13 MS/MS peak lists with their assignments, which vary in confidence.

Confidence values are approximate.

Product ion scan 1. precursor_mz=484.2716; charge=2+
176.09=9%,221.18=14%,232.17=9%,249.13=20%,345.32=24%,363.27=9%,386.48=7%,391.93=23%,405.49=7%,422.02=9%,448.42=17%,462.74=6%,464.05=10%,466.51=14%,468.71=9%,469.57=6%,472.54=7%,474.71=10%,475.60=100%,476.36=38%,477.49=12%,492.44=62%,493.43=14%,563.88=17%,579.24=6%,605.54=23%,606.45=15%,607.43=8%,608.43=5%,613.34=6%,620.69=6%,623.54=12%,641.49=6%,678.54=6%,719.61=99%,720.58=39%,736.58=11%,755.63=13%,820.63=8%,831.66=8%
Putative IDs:
- FTNLFLGR [0.99]
Calculated mass: 966.5287 Da
Peak assignments: 221.18 [a2] | 232.17 [y2] | 249.13 [b2] | 345.32 [y3 or b3-H2O] | 363.27 [b3] | 448.42 [a4] | 475.60 [p-H2O^2] | 492.44 [y4] | 493.43 [y4 isotope] | 605.54 [y5] | 623.54 [b5] | 719.61 [y6] | 720.58 [y6 isotope] | 736.58 [b6] | 820.63 [y7]

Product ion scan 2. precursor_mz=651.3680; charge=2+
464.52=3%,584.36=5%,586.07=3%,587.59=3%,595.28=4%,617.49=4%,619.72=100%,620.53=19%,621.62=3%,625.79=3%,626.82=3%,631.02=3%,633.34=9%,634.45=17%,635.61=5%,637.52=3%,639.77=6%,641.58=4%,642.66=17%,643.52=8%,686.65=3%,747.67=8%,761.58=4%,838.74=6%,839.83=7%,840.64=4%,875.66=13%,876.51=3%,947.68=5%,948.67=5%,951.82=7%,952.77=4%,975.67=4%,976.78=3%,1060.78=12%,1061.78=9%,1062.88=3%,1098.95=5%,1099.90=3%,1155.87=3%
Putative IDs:
- GLRPESVVLM(ox)GK [0.90]
Calculated mass: 1300.7173 Da
Peak assignments: 464.52 [y4] | 642.66 [p-H2O^2] | 838.74 [b8] | 951.82 [b9] | 952.77 [b9 isotope] | 975.67 [y9] | 976.78 [y9 isotope] | 1098.95 [b10] | 1099.90 [b10 isotope] | 1155.87 [b11]

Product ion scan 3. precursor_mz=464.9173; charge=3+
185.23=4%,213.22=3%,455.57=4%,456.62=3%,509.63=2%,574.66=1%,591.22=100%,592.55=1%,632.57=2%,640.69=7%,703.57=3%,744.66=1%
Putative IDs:
- LVYVNDKGEEVK [0.90]
Calculated mass: 1391.7296 Da
Peak assignments: 185.23 [a2] | 213.22 [b2] | 591.22 [y10^2] | 640.69 [y11^2]

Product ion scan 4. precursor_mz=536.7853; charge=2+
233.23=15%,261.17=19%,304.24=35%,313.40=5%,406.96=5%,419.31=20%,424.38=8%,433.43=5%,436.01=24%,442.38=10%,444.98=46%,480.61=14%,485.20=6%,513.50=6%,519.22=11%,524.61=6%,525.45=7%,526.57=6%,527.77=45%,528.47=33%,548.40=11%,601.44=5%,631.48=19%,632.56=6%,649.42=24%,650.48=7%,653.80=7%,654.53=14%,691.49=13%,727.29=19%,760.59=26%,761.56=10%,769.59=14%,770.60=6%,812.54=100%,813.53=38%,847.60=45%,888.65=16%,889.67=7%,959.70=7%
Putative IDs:
- LAQEVIDER [0.99]
Calculated mass: 1071.5560 Da
Peak assignments: 304.24 [y2] | 313.40 [b3] | 419.31 [y3] | 424.38 [b4-H2O] | 436.01 [y7-H2O^2] | 442.38 [b4] | 444.98 [y7^2] | 480.61 [y8^2] | 513.50 [a5] | 527.77 [p-H2O^2] | 631.48 [y5] | 632.56 [y5 isotope] | 654.53 [b6] | 760.59 [y6] | 761.56 [y6 isotope] | 769.59 [b7] | 770.60 [b7 isotope] | 888.65 [y7] | 889.67 [y7 isotope] | 959.70 [y8]

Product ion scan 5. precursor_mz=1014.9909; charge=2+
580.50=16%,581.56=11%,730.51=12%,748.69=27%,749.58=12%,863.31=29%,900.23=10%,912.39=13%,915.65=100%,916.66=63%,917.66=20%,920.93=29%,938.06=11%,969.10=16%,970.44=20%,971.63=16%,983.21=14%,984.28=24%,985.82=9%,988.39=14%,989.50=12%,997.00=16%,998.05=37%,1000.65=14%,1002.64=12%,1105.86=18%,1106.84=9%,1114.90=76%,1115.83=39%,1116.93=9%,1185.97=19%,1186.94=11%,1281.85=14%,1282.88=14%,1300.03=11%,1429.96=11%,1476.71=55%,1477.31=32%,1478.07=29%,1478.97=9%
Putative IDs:
- (ac)-M(ox)DPAQENAPTPAPAPAPAPK [0.90]
Calculated mass: 2027.9622 Da
Peak assignments: 580.50 [y6] | 730.51 [b6] | 748.69 [y8] | 749.58 [y8 isotope] | 863.31 [y18^2] | 915.65 [b8] | 920.93 [y19^2] | 1114.90 [y12] | 1115.83 [y12 isotope] | 1185.97 [y13] | 1186.94 [y13 isotope] | 1281.85 [b12] | 1282.88 [y14-NH3] | 1300.03 [y14]

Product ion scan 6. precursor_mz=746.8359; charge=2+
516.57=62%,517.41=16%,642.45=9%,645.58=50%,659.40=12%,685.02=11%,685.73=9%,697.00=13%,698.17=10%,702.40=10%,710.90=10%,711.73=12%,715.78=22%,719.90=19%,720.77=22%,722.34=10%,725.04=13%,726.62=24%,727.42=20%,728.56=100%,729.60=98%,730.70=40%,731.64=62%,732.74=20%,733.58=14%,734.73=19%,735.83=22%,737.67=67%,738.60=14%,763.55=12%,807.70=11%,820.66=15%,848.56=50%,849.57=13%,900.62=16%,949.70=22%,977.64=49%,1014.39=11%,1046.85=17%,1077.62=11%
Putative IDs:
- (ac)-M(ox)DAAGSSAVEPSQGK [0.60]
Peak assignments: 516.57 [y5] | 517.41 [y5 isotope] | 645.58 [y6] | 726.62 [y7-H2O] | 737.67 [p-H2O^2] | 848.56 [b9] | 849.57 [b9 isotope] | 977.64 [b10] | 1046.85 [y11]

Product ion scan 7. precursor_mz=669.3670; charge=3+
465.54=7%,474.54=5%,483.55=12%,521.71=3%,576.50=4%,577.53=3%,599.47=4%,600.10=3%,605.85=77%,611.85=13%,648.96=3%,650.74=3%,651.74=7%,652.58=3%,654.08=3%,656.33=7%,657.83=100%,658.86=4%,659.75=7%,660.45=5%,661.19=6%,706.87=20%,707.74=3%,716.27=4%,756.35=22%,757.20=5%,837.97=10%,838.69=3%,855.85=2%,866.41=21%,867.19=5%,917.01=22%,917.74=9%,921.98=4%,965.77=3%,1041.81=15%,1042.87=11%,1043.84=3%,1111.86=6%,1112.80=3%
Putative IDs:
- SSTGYVTLRPAALLGWWK [0.99]
Calculated mass: 2005.0785 Da
Peak assignments: 483.55 [b9^2] | 599.47 [y10^2] | 706.87 [y12^2 or b14-H2O^2] | 756.35 [y13^2] | 866.41 [y15^2] | 917.01 [y16^2] | 1041.81 [y9] | 1042.87 [y9 isotope]

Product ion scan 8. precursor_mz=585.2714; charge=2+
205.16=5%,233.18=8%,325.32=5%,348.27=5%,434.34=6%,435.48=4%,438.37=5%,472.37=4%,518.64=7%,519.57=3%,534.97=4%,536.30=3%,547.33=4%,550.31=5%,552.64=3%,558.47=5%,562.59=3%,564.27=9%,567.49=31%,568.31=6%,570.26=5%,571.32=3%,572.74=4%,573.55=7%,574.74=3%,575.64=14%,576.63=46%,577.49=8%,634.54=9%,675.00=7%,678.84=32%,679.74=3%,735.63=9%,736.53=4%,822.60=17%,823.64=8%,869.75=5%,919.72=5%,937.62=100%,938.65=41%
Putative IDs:
- TMDSTSLSAEK [0.99]
Calculated mass: 1168.5282 Da
Peak assignments: 233.18 [b2] | 348.27 [b3] | 434.34 [y4] | 534.97 [y10^2] | 536.30 [b5] | 576.63 [p-H2O^2] | 634.54 [y6] | 735.63 [y7] | 736.53 [b7] | 822.60 [y8] | 937.62 [y9] | 938.65 [y9 isotope]

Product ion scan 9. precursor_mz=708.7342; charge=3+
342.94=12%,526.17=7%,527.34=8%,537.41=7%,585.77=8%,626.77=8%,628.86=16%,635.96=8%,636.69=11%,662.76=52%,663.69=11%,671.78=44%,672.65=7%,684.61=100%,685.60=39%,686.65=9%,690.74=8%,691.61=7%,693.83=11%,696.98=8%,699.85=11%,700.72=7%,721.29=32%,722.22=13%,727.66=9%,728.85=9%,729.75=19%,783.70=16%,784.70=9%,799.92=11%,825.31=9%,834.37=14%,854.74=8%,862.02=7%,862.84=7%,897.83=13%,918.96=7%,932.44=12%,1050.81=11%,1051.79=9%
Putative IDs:
- GDVSVLRPTLMTAVPAILDR [0.90]
Calculated mass: 2123.1773 Da
Peak assignments: 342.94 [y6^2] | 585.77 [b11^2] | 635.96 [b12^2] | 662.76 [b13-H2O^2] | 671.78 [b13^2] | 684.61 [y6] | 685.60 [y6 isotope] | 690.74 [y13-H2O^2] | 699.85 [y13^2] | 721.29 [b14^2] | 727.66 [b7] | 783.70 [y7] | 784.70 [y7 isotope] | 825.31 [y15-H2O^2] | 834.37 [y15^2] | 854.74 [y8]

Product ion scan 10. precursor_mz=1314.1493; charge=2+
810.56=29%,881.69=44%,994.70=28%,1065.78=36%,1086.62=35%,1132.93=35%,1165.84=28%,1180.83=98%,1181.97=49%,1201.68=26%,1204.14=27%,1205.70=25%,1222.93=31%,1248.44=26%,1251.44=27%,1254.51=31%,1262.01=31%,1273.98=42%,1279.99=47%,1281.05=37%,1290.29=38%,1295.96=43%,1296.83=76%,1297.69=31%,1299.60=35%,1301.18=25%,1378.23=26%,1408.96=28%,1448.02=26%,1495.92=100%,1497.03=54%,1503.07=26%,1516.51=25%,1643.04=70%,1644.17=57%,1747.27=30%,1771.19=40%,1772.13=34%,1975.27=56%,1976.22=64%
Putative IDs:
- ALLNQLGFQFSEVDALAEEFEEK [0.99]
Calculated mass: 2626.2803 Da
Peak assignments: 810.56 [y6] | 881.69 [y7] | 994.70 [y8] | 1065.78 [y9] | 1132.93 [b10] | 1165.84 [y20^2] | 1180.83 [y10] | 1181.97 [y10 isotope] | 1279.99 [y11] | 1281.05 [y11 isotope] | 1408.96 [y12] | 1448.02 [b13] | 1495.92 [y13] | 1497.03 [y13 isotope] | 1643.04 [y14] | 1644.17 [y14 isotope] | 1747.27 [b16] | 1771.19 [y15] | 1772.13 [y15 isotope] | 1975.27 [y17] | 1976.22 [y17 isotope]

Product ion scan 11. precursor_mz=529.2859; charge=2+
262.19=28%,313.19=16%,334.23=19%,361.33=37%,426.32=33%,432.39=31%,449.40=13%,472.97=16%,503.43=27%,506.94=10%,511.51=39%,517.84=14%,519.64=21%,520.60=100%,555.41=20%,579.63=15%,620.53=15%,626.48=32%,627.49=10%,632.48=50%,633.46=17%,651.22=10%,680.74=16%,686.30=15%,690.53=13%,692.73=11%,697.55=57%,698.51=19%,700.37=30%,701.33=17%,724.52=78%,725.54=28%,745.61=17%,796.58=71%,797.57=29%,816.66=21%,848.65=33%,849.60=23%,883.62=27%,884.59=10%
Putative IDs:
- (ac)-AQALEAAVSR [0.99]
Calculated mass: 1056.5564 Da
Peak assignments: 262.19 [y2] | 313.19 [b3] | 361.33 [y3] | 426.32 [b4] | 432.39 [y4] | 472.97 [y9^2] | 503.43 [y5] | 520.60 [p-H2O^2] | 555.41 [b5] | 626.48 [b6] | 627.49 [b6 isotope] | 632.48 [y6] | 633.46 [y6 isotope] | 697.55 [b7] | 698.51 [b7 isotope] | 745.61 [y7] | 796.58 [b8] | 797.57 [b8 isotope] | 816.66 [y8] | 883.62 [b9] | 884.59 [b9 isotope]

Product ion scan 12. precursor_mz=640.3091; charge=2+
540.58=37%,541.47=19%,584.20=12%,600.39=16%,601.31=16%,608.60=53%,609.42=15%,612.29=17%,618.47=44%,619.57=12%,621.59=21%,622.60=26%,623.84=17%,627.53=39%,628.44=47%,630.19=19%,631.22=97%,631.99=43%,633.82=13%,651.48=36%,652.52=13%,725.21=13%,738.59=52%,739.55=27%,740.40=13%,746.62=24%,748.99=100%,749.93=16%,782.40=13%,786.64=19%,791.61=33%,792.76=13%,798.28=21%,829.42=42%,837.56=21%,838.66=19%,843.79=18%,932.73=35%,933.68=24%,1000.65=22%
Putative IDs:
- M(ox)SLWYEHLGK [0.60]
Peak assignments: 631.22 [p-H2O^2] | 932.73 [y7] | 933.68 [y7 isotope]

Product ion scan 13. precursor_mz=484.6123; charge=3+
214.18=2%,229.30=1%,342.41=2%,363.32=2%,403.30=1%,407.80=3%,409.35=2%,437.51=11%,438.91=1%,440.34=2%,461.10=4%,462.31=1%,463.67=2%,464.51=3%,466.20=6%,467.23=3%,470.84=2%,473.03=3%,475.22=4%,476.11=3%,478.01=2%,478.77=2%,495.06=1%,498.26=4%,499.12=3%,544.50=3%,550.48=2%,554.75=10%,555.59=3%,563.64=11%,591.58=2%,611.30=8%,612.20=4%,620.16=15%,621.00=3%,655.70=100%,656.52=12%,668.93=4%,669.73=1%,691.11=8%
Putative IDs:
- AAALQALHDLITSK [0.90]
Calculated mass: 1450.8144 Da
Peak assignments: 437.51 [y12^3 or b9-H2O^2] | 554.75 [y10-H2O^2 or y10-NH3^2] | 563.64 [y10^2] | 620.16 [y11^2] | 655.70 [y12^2] | 691.11 [y13^2]

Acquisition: organism=Selaginella moellendorffii. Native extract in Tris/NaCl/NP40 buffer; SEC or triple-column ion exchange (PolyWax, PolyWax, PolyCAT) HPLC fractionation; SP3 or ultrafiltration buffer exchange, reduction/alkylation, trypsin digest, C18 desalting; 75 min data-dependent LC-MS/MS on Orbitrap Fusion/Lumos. The peptides come from proteins digested with trypsin. Instrument for these spectra: Orbitrap Fusion Lumos. Fragment m/z values are accurate only to about 0.5.